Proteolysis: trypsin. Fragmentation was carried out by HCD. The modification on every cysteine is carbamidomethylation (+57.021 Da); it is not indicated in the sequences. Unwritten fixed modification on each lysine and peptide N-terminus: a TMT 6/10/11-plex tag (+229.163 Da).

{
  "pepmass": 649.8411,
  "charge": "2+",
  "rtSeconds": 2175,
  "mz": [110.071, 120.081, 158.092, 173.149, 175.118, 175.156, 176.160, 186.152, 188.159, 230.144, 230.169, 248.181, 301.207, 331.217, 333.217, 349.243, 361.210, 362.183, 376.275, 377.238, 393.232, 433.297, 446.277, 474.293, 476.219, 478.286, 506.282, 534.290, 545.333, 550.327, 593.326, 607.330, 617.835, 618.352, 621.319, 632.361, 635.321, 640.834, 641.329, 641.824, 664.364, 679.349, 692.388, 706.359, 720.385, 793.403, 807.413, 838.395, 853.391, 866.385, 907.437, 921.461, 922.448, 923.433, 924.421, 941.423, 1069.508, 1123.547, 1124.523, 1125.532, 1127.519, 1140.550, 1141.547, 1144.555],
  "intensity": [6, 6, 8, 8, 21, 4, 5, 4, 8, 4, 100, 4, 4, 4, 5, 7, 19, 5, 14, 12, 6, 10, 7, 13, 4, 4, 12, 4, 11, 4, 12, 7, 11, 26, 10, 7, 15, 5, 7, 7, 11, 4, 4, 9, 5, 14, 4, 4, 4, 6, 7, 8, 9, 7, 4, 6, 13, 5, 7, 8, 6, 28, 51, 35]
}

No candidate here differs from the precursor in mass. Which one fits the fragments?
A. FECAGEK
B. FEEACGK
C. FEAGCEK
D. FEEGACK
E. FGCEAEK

Candidate B, FEEACGK. How many b and y ions does each candidate match? 5 for A, 11 for B, 5 for C, 7 for D and 3 for E.

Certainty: 0.99
Ion assignments:
imm(F): 120.08
cleaved tag: 230.17
a1: 349.24
y1: 376.28
b1: 377.24
y2: 433.30
a2: 478.29
b2: 506.28
y3: 593.33
a3: 607.33
b3: 635.32
parent-H2O(2+): 640.83
parent-NH3(2+): 641.33
y4: 664.36
b4: 706.36
y5: 793.40
a5: 838.40
b5: 866.39
y6: 922.45